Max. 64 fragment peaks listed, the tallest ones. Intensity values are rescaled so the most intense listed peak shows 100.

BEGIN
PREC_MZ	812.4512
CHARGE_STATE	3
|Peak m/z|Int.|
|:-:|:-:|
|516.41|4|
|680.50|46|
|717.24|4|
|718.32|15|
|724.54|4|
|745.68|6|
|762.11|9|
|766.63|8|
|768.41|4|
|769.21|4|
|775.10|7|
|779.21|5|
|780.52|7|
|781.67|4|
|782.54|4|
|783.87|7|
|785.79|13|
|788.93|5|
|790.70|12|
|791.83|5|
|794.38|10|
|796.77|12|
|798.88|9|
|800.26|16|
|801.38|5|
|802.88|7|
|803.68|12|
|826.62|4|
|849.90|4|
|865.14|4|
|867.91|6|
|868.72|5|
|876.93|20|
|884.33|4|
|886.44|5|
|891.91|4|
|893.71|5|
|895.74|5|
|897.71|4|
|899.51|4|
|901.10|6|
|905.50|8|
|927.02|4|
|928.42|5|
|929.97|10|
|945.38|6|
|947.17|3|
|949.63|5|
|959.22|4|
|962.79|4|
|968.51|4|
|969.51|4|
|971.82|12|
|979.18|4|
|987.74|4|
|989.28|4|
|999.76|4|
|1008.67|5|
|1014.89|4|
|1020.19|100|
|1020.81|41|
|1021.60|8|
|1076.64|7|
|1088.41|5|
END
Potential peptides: unassigned
Measured neutral mass: 2434.332 Da

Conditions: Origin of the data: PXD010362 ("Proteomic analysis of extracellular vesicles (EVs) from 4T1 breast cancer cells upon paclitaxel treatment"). Taxonomy: Mus musculus. The peptides were measured on LTQ Orbitrap Elite. Expect fragment mass errors of up to 0.5 m/z.